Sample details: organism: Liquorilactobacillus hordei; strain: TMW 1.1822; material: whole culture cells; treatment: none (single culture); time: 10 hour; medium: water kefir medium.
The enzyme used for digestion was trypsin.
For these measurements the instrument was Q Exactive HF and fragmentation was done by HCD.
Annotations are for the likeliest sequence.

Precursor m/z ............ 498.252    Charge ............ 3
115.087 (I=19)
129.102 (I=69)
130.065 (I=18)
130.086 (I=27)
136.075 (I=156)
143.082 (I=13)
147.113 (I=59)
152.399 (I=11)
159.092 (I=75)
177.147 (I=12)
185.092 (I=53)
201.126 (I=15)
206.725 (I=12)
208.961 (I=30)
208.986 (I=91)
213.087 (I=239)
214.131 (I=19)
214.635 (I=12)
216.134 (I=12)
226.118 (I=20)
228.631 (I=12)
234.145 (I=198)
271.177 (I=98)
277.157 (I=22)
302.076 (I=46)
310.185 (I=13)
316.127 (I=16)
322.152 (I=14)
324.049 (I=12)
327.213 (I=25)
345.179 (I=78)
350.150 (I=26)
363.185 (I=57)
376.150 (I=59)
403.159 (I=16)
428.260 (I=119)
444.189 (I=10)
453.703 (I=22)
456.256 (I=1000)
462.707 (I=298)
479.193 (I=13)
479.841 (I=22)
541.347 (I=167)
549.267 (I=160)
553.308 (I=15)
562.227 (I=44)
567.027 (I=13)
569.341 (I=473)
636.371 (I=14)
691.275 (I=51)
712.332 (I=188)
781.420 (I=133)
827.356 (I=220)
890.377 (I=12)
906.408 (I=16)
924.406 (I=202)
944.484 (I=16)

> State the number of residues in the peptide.
It has 12 residues.

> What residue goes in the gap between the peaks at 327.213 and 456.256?
Gap: 129.043 | Match: glutamate (E) | Residue mass: 129.043

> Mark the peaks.
y1 = 147.113, y2 = 234.145, y3 = 363.185, y4 = 549.267, y5 = 712.332, y6 = 827.356, y7 = 924.406, y7(2+) = 462.707, b2 = 214.131, b3 = 327.213, b4 = 456.256, b4(2+) = 228.631, b5 = 569.341, b7 = 781.420, b8 = 944.484, y1-H2O = 129.102, y1-NH3 = 130.086, y2-H2O = 216.134, y3-H2O = 345.179, y7-H2O = 906.408, y7-H2O(2+) = 453.703, b3-NH3 = 310.185, a4 = 428.260, a5 = 541.347, int. PD-CO = 185.092, int. PD = 213.087, int. WE = 316.127, int. YW-CO = 322.152, int. YW = 350.150, int. PDY = 376.150, int. WES = 403.159, int. YWE = 479.193, int. PDYW = 562.227, int. PDYWE = 691.275, imm. Y = 136.075, imm. W = 159.092

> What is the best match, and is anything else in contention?
- GRLEIPDYWESK (99%)